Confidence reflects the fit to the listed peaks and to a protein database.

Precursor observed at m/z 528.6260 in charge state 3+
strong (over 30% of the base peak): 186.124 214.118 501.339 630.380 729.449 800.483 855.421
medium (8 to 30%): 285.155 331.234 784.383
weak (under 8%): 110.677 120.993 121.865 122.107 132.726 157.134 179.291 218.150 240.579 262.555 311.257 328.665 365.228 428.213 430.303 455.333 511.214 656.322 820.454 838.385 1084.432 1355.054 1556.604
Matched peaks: none made
Top candidate: unidentified

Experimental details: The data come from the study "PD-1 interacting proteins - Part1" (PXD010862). This one is from Mus musculus. Proteins were digested with trypsin. Instrument for these spectra: Orbitrap Fusion Lumos. Multiply charged fragments may be listed at their singly charged m/z, since the data were charge-deconvoluted.